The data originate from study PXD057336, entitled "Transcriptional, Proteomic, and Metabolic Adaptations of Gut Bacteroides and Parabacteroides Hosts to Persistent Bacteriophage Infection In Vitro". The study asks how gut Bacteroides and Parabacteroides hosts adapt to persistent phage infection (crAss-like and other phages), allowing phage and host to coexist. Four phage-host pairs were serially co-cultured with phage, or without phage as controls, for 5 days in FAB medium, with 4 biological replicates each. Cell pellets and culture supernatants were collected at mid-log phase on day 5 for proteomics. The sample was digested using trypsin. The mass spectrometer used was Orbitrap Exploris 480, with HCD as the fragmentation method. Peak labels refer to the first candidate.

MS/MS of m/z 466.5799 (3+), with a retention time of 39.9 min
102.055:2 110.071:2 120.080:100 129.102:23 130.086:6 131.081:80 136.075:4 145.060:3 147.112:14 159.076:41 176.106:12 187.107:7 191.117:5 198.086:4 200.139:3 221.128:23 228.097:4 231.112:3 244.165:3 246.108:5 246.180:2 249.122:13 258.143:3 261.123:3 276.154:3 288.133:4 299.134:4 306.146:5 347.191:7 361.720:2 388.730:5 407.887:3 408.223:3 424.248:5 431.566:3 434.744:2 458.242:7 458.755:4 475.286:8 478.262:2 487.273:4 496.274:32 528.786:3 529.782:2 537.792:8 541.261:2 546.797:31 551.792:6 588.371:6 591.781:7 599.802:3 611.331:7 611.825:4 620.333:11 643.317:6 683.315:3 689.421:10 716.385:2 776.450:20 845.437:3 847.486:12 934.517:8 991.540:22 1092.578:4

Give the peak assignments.
147.112 = y1, 276.154 = y2, 347.191 = y3, 475.286 = y4, 588.371 = y5, 689.421 = y6, 776.450 = y7, 388.730 = y7²⁺, 847.486 = y8, 424.248 = y8²⁺, 934.517 = y9, 991.540 = y10, 496.274 = y10²⁺, 1092.578 = y11, 546.797 = y11²⁺, 620.333 = y12²⁺, 159.076 = b2, 306.146 = b3, 129.102 = y1-H2O, 130.086 = y1-NH3, 258.143 = y2-H2O, 458.755 = y9-H2O²⁺, 487.273 = y10-H2O²⁺, 537.792 = y11-H2O²⁺, 611.331 = y12-H2O²⁺, 288.133 = b3-H2O, 131.081 = a2, 145.060 = int(GS), 200.139 = int(KA), 221.128 = int(FT-CO), 228.097 = int(TGS-H2O), 231.112 = int(FT-H2O), 246.108 = int(TGS), 249.122 = int(FT), 102.055 = Imm-E, 120.080 = Imm-F

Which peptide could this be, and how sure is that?
1. SAFTGSASTIKAEK (high)

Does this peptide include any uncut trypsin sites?
1 missed, following K11.

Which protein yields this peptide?
TonB-dependent receptor (DWX27_11325, A0AAQ0LNQ0, Bacteroides intestinalis), residues 37 to 50.

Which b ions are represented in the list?
b2 and b3.

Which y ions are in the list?
y1, y2, y3, y4, y5, y6, y7, y8, y9, y10, y11 and y12.